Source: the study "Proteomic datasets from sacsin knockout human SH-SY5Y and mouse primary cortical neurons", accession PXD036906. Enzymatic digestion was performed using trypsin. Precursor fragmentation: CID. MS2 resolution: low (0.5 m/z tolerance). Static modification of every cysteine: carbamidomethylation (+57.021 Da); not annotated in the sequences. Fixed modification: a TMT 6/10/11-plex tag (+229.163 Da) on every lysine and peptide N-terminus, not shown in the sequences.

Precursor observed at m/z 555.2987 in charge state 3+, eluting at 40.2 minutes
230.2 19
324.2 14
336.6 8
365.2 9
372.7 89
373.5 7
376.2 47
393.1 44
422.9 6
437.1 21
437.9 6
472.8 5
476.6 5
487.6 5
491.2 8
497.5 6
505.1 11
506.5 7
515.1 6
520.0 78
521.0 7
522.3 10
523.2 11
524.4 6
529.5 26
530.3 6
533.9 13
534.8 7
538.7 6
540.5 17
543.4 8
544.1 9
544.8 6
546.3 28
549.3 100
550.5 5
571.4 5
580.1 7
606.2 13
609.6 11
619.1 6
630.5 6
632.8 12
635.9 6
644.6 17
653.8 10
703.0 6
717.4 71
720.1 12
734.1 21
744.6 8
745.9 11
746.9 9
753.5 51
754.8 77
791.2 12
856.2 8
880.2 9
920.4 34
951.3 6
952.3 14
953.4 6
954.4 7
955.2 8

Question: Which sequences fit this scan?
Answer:
- GRWDEANTEK (0.99)

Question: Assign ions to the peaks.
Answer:
precursor-H2O+++	549.3
b4++	372.7
y1	376.2
y6	920.4
b7++	529.5
b5++	437.1
b9++	644.6
y3	606.2
y5	791.2
y4	720.1
y2	505.1
b8++	580.1
b6++	472.8

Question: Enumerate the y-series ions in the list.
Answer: y1, y2, y3, y4, y5 and y6.

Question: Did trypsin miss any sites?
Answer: Cleavage was missed after R2, for a total of 1.